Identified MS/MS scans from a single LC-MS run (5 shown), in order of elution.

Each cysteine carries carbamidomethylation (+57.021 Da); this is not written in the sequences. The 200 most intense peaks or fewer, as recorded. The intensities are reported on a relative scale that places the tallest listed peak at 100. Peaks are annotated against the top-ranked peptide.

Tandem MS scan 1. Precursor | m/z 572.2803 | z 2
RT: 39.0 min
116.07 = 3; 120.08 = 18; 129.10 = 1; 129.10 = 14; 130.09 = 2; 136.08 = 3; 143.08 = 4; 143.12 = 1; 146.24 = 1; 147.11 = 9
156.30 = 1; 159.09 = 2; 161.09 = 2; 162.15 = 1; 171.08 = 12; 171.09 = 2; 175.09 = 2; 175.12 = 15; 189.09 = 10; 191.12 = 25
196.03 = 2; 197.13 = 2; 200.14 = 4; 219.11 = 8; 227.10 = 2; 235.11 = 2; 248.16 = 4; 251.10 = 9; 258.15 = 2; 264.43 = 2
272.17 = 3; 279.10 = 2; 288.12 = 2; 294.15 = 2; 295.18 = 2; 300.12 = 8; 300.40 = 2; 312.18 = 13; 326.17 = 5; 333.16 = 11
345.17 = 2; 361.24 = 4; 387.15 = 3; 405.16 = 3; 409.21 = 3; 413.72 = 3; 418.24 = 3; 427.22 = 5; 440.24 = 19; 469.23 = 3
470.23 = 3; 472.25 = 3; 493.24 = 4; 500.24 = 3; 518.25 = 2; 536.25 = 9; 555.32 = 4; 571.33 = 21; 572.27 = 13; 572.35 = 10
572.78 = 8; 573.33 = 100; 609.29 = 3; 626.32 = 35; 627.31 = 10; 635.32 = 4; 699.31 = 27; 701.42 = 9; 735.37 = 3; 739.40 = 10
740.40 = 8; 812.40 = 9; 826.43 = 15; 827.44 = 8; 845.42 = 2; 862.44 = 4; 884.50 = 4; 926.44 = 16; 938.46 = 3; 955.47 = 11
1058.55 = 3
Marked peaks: 159.09: immonium W, 161.09: a(2), 171.08: b(2)-H2O, 175.12: y(1), 189.09: b(2), 300.12: b(3)-H2O, 312.18: y(2), 387.15: b(4)-H2O, 405.16: b(4), 413.72: y(6)^2, 440.24: y(3), 469.23: y(7)-H2O^2, 500.24: b(5)-H2O, 518.25: b(5), 609.29: y(4)-NH3, 626.32: y(4), 627.31: y(4) 13C, 739.40: y(5), 740.40: y(5) 13C, 826.43: y(6), 827.44: y(6) 13C, 938.46: y(7)-NH3, 955.47: y(7)
Interpretation: STESLWQHR (secure)
Modified residues: none; Elemental formula: C49H74N16O16; Precursor mass error: -0.7 ppm; From protein: FAD-dependent oxidoreductase domain-containing protein 2 (FOXRED2, Q8IWF2)

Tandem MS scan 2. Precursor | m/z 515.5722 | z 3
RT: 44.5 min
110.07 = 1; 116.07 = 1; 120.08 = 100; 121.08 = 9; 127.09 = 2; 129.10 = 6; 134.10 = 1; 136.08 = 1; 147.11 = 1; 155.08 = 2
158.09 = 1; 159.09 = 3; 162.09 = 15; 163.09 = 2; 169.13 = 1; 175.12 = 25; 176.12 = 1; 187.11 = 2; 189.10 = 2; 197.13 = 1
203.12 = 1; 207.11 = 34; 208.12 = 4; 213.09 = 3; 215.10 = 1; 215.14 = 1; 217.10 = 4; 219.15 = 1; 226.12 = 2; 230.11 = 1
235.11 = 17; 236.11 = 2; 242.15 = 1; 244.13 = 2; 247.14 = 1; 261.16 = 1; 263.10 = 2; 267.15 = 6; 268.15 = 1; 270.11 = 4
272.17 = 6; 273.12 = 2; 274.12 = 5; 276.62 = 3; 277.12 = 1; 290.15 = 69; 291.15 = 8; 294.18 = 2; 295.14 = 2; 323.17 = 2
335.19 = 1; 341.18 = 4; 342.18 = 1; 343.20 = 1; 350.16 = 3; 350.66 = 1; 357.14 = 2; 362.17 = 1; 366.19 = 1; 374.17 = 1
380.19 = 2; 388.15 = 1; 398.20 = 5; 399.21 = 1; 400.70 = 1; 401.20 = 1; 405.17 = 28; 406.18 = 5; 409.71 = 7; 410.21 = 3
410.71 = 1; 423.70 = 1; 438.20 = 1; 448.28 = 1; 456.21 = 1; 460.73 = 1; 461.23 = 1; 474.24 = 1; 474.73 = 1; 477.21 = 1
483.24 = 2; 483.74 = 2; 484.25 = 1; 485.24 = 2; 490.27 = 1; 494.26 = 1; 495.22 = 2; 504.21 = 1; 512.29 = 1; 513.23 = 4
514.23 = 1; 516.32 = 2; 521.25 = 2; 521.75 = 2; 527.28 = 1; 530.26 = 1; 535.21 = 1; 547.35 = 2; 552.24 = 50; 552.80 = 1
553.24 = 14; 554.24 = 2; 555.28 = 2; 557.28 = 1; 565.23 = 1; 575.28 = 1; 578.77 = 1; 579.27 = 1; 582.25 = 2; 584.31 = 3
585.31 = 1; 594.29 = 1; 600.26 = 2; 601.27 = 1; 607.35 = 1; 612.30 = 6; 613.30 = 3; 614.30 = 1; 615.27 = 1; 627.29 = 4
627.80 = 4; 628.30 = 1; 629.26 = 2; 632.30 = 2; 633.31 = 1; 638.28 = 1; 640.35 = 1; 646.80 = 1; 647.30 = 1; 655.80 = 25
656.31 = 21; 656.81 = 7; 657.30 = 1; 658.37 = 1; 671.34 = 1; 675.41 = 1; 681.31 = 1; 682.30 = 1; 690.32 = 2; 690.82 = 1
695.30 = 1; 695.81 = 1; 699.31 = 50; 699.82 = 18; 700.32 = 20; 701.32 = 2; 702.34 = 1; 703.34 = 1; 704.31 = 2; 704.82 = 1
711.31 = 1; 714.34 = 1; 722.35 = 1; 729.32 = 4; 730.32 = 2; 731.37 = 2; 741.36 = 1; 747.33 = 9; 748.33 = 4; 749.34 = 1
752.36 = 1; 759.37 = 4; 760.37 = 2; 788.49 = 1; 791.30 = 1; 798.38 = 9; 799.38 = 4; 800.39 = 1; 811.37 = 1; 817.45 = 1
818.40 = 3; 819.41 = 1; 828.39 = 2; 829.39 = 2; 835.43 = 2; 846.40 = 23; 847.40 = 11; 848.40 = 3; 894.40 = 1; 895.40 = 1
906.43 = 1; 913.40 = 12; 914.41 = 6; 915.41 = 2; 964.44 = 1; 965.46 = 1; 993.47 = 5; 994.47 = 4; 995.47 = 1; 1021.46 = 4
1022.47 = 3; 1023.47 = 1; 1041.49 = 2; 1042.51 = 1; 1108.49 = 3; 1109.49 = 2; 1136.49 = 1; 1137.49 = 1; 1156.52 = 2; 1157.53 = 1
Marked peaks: 120.08: immonium F, 121.08: immonium F 13C, 127.09: int. GP-CO, 155.08: int. GP, 158.09: y(1)-NH3, 175.12: y(1), 176.12: y(1) 13C, 187.11: int. DV-CO, 207.11: a(2), 208.12: a(2) 13C, 213.09: int. PD, 215.10: int. DV, 217.10: b(2)-H2O, 219.15: int. VF-CO, 235.11: b(2), 236.11: b(2) 13C, 244.13: int. DK, 247.14: int. VF, 263.10: int. FD, 267.15: int. FF-CO, 268.15: int. FF-CO 13C, 270.11: int. GPD, 273.12: y(2)-NH3, 274.12: b(3)-H2O, 276.62: y(4)^2, 277.12: y(4)^2 13C, 290.15: y(2), 291.15: y(2) 13C, 295.14: int. FF, 341.18: int. PDK, 342.18: int. PDK 13C, 343.20: int. KDV, 350.16: y(5)^2, 350.66: y(5)^2 13C, 357.14: int. SGPD, 362.17: int. DVF, 374.17: b(7)^2, 388.15: y(3)-NH3, 398.20: int. GPDK, 399.21: int. GPDK 13C, 405.17: y(3), 406.18: y(3) 13C, 423.70: b(8)^2, 456.21: int. PDKD, 504.21: b(5), 521.25: y(8)^2, 521.75: y(8)^2 13C, 535.21: y(4)-NH3, 552.24: y(4), 553.24: y(4) 13C, 554.24: y(4) 13C2, 555.28: int. PDKDV, 578.77: y(9)^2, 579.27: y(9)^2 13C, 615.27: b(6)-NH3, 627.29: y(10)^2, 627.80: y(10)^2 13C, 628.30: y(10)^2 13C2, 632.30: b(6), 633.31: b(6) 13C, 646.80: y(11)-H2O^2, 647.30: y(11)-H2O^2 13C, 655.80: y(11)^2, 656.31: y(11)^2 13C, 656.81: y(11)^2 13C2, 657.30: y(11)^2 13C3, 690.32: y(12)-H2O^2, 690.82: y(12)-H2O^2 13C, 699.31: y(5), 700.32: y(5) 13C, 701.32: y(5) 13C2, 702.34: int. PDKDVF, 703.34: int. PDKDVF 13C, 729.32: b(7)-H2O, 730.32: b(7)-H2O 13C, 747.33: b(7), 748.33: b(7) 13C, 749.34: b(7) 13C2, 798.38: y(6), 799.38: y(6) 13C, 800.39: y(6) 13C2, 818.40: a(8), 819.41: a(8) 13C, 828.39: b(8)-H2O, 829.39: b(8)-H2O 13C, 846.40: b(8), 847.40: b(8) 13C, 848.40: b(8) 13C2, 913.40: y(7), 914.41: y(7) 13C, 915.41: y(7) 13C2, 993.47: b(9), 994.47: b(9) 13C, 995.47: b(9) 13C2, 1041.49: y(8), 1156.52: y(9), 1157.53: y(9) 13C
Interpretation: FSGPDKDVFFDDR (secure)
Modified residues: none; Elemental formula: C70H97N17O23; Precursor mass error: +0.3 ppm; From protein: FAD-dependent oxidoreductase domain-containing protein 2 (FOXRED2, Q8IWF2)

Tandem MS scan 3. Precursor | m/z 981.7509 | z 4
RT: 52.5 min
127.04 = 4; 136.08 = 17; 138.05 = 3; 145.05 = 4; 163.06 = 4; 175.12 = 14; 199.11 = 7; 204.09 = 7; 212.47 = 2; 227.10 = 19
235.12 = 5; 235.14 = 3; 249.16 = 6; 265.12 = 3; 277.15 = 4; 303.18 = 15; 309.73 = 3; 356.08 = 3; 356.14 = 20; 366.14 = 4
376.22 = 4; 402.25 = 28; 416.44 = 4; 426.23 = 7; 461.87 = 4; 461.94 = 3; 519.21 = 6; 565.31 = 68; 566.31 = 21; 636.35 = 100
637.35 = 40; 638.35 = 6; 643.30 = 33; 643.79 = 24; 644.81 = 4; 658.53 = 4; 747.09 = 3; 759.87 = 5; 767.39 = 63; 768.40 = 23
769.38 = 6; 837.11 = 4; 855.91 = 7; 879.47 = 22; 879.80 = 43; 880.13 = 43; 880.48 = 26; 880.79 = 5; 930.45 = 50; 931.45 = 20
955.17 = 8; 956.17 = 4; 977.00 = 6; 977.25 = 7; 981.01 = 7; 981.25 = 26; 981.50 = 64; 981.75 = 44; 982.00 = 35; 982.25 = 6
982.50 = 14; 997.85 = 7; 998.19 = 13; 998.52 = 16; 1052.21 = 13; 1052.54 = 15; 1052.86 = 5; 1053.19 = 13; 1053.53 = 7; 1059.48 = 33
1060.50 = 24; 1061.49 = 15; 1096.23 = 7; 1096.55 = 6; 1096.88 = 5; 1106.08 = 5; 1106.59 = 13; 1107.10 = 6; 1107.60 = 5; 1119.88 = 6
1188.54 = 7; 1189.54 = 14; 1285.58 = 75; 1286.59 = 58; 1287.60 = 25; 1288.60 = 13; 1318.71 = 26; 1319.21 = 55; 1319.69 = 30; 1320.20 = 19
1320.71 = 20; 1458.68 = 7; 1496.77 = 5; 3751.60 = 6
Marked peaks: 136.08: immonium Y, 175.12: y(1), 199.11: int. PE-CO, 227.10: int. PE, 235.12: int. PH, 303.18: y(2), 356.14: int. PEE, 402.25: y(3), 426.23: int. PSLQ, 519.21: int. PEEY, 565.31: y(4), 566.31: y(4) 13C, 636.35: y(5), 637.35: y(5) 13C, 638.35: y(5) 13C2, 643.30: y(10)^2, 767.39: y(6), 855.91: y(14)^2, 880.48: b(24)^3, 930.45: y(7), 931.45: y(7) 13C, 977.25: prec-H2O^4, 1053.19: b(28)^3, 1053.53: b(28)^3 13C, 1059.48: y(8), 1188.54: y(9), 1285.58: y(10), 1286.59: y(10) 13C, 1287.60: y(10) 13C2, 1288.60: y(10) 13C3
Interpretation: CPHPLLRPPPSAAPQAILCHPSLQPEEYMAYVQR (probable)
Modified residues: only the fixed ones; Elemental formula: C175H271N49O48S3; Precursor mass error: +7.9 ppm; From protein: Protein OS-9 (OS9, Q13438)

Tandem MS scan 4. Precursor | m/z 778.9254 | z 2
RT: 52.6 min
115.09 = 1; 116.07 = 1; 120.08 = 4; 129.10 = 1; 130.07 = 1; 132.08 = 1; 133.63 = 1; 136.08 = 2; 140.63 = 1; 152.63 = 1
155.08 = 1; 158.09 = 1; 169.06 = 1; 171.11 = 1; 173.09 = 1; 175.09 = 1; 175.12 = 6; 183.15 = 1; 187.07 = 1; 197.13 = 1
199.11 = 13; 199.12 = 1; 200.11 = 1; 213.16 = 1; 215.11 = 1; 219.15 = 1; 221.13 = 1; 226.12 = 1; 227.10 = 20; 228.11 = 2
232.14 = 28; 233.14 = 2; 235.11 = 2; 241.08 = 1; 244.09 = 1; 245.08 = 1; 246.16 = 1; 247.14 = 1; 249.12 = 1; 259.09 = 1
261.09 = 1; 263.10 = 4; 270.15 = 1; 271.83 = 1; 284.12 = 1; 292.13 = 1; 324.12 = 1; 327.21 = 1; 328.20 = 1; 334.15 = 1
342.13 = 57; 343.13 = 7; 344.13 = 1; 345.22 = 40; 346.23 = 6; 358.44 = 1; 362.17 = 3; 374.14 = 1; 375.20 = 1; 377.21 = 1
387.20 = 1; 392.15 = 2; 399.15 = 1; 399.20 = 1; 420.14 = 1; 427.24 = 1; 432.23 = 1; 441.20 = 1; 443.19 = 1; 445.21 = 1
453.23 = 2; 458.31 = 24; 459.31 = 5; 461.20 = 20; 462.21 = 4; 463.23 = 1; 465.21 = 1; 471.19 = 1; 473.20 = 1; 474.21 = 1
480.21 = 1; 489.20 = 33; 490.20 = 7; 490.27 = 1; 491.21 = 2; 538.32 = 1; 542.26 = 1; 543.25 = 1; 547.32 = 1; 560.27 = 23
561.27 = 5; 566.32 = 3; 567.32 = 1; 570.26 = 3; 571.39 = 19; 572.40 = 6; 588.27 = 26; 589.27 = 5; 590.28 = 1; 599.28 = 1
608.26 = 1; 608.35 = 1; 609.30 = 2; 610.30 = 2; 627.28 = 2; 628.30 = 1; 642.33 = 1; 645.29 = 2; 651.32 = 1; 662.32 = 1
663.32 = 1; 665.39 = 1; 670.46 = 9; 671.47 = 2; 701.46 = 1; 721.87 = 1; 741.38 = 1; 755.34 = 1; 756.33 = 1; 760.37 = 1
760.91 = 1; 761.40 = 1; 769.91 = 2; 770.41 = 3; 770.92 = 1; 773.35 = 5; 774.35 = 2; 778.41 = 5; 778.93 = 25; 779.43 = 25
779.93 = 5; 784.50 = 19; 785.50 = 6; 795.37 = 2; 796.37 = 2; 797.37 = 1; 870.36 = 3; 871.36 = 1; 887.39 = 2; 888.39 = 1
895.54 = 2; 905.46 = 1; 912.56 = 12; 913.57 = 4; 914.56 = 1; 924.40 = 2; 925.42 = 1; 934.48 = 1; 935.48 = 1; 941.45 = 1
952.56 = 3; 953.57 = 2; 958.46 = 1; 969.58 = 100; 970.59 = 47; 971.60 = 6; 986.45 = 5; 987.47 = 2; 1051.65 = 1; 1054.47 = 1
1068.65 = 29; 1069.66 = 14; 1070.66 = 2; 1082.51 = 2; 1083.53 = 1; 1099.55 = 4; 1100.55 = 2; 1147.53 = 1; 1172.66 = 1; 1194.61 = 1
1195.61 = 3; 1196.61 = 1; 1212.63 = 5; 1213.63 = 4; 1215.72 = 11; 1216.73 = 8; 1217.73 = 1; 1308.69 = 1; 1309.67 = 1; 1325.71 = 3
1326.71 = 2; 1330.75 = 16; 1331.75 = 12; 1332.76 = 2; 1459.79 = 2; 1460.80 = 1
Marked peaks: 120.08: immonium F, 158.09: y(1)-NH3, 171.11: int. LG, 175.12: y(1), 199.11: a(2), 200.11: a(2) 13C, 213.16: int. VL, 215.11: y(2)-NH3, 219.15: int. FV-CO, 227.10: b(2), 228.11: b(2) 13C, 232.14: y(2), 233.14: y(2) 13C, 235.11: int. DF-CO, 245.08: int. ED, 247.14: int. FV, 263.10: int. DF, 324.12: b(3)-H2O, 328.20: y(3)-NH3, 342.13: b(3), 343.13: b(3) 13C, 344.13: b(3) 13C2, 345.22: y(3), 346.23: y(3) 13C, 362.17: int. DFV, 374.14: int. EDF-H2O, 392.15: int. EDF, 399.20: int. VGQN, 432.23: int. FVGQ, 458.31: y(4), 459.31: y(4) 13C, 461.20: a(4), 462.21: a(4) 13C, 489.20: b(4), 490.20: b(4) 13C, 560.27: a(5), 561.27: a(5) 13C, 570.26: b(5)-H2O, 571.39: y(5), 572.40: y(5) 13C, 588.27: b(5), 589.27: b(5) 13C, 627.28: b(6)-H2O, 645.29: b(6), 670.46: y(6), 671.47: y(6) 13C, 755.34: b(7)-H2O, 756.33: b(7)-H2O 13C, 769.91: prec-H2O^2, 770.41: prec-NH3^2, 770.92: prec-NH3^2 13C, 773.35: b(7), 774.35: b(7) 13C, 778.93: prec^2, 779.43: prec^2 13C, 779.93: prec^2 13C2, 784.50: y(7), 785.50: y(7) 13C, 870.36: b(8)-NH3, 871.36: b(8)-NH3 13C, 887.39: b(8), 895.54: y(8)-NH3, 912.56: y(8), 913.57: y(8) 13C, 952.56: y(9)-NH3, 953.57: y(9)-NH3 13C, 958.46: a(9), 969.58: y(9), 970.59: y(9) 13C, 971.60: y(9) 13C2, 986.45: b(9), 1068.65: y(10), 1069.66: y(10) 13C, 1070.66: y(10) 13C2, 1082.51: b(10)-NH3, 1099.55: b(10), 1100.55: b(10) 13C, 1194.61: b(11)-H2O, 1195.61: b(11)-NH3, 1196.61: b(11)-NH3 13C, 1212.63: b(11), 1213.63: b(11) 13C, 1215.72: y(11), 1216.73: y(11) 13C, 1217.73: y(11) 13C2, 1308.69: b(12)-NH3, 1325.71: b(12), 1326.71: b(12) 13C, 1330.75: y(12), 1331.75: y(12) 13C, 1332.76: y(12) 13C2, 1459.79: y(13), 1460.80: y(13) 13C
Interpretation: PEDFVGQNVLILGR (secure)
Modified residues: none; Elemental formula: C70H113N19O21; Precursor mass error: +0.3 ppm; From protein: FAD-dependent oxidoreductase domain-containing protein 2 (FOXRED2, Q8IWF2)

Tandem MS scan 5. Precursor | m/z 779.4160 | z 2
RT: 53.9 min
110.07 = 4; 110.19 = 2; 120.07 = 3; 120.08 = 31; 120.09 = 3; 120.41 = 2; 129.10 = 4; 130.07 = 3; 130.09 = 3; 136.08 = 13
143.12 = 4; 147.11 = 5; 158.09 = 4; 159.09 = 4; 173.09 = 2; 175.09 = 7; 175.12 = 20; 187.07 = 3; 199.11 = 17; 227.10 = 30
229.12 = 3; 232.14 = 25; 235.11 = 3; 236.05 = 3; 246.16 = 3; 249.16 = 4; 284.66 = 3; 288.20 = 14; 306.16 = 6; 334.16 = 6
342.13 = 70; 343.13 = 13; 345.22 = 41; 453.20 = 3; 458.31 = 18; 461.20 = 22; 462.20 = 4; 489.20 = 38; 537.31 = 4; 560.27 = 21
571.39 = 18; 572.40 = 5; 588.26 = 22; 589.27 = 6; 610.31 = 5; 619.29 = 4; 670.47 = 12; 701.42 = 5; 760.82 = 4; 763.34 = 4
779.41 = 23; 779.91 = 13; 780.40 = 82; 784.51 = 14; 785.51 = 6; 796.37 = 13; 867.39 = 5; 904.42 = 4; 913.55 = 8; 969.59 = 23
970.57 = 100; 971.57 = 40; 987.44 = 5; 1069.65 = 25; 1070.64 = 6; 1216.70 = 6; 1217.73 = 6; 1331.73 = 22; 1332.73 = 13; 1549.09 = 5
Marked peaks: 120.08: immonium F, 158.09: y(1)-NH3, 175.12: y(1), 187.07: int. GQ[Deamidated], 199.11: a(2), 227.10: b(2), 232.14: y(2), 342.13: b(3), 343.13: b(3) 13C, 345.22: y(3), 458.31: y(4), 461.20: a(4), 462.20: a(4) 13C, 489.20: b(4), 560.27: a(5), 571.39: y(5), 572.40: y(5) 13C, 588.26: b(5), 589.27: b(5) 13C, 670.47: y(6), 779.41: prec^2, 779.91: prec^2 13C, 784.51: y(7), 785.51: y(7) 13C, 913.55: y(8), 970.57: y(9), 971.57: y(9) 13C, 987.44: b(9), 1069.65: y(10), 1216.70: y(11), 1331.73: y(12), 1332.73: y(12) 13C
Interpretation: PEDFVGQ[Deamidated]NVLILGR (probable)
Modified residues: deamidation on Q7; Elemental formula: C70H112N18O22; Precursor mass error: -1.5 ppm; From protein: FAD-dependent oxidoreductase domain-containing protein 2 (FOXRED2, Q8IWF2)

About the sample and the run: The biological material was derived from Homo sapiens. For these spectra the fragmentation method was HCD.